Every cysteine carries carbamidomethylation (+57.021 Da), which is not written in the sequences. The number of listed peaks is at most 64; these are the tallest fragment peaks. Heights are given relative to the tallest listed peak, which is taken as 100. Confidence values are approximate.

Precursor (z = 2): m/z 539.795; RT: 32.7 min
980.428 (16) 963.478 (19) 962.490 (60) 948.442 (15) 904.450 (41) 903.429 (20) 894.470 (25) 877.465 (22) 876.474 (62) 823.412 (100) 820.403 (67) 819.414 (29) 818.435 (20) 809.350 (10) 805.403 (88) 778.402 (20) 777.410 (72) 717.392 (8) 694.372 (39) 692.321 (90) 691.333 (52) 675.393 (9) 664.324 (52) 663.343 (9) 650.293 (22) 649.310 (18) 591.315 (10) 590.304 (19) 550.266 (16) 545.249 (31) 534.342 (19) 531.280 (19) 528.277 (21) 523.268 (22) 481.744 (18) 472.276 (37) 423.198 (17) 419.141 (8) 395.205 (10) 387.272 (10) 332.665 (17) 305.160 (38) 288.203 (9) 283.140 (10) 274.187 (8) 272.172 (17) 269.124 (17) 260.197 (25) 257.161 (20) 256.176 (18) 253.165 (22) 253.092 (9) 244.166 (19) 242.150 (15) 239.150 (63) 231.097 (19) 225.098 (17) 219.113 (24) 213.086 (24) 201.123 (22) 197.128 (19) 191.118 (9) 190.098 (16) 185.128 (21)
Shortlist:
#1 VRECFLVR (prob. 99%)
PTMs: only the fixed ones | Monoisotopic mass: 1077.5753 Da | Cleavages seen: 5 of 7 | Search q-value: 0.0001
Peak labels:
ion	m/z
b2-NH3	239.150
b2	256.176
y2-NH3	257.161
y2	274.187
y3	387.272
y7-NH3++	481.744
parent-NH3++	531.280
y4	534.342
b4	545.249
a5	664.324
b5	692.321
y5	694.372
a6	777.410
b6	805.403
y6	823.412
y7-NH3	962.490

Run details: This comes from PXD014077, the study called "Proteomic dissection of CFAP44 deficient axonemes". This sample is of Leishmania mexicana MHOM/GT/2001/U1103 origin. Sample conditions: strain: MHOM/GT/2001/U1103 Cas9 T7; material: flagellar skeletons (axonemes) of promastigotes; genotype: parental (Cas9 T7); extract: detergent- and salt-insoluble flagellar skeleton fraction. The sample was digested using trypsin. Acquisition: HCD on Q Exactive.